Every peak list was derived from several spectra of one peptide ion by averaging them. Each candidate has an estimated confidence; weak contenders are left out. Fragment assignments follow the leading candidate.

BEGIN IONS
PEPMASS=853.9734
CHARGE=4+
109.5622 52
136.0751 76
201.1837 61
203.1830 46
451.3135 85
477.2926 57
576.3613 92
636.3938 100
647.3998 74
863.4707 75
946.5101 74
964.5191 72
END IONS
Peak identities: 451.3135 y1; 636.3938 y3; 477.2926 b2; 576.3613 b3; 647.3998 b4; 863.4707 b6; 964.5191 b7; 946.5101 b7-H2O; 136.0751 immonium Y
Ranked matches:
  (itraq8)-TAVATDTILNQQGQNVIC(cam)VYVAIGQK(itraq8) (90%)
Modified residues: an iTRAQ 8-plex tag on the N-terminus, carbamidomethylation on C18 and an iTRAQ 8-plex tag on K26; Elemental formula: C135[13C]14H250N40[15N]2O46S; Backbone bonds with an ion: 7 of 25; Residues whose order the peaks leave open: T1-A2, T5-D6, I8-I23, G24-Q25

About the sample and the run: The material is from Arabidopsis thaliana. How were the ions fragmented? By HCD.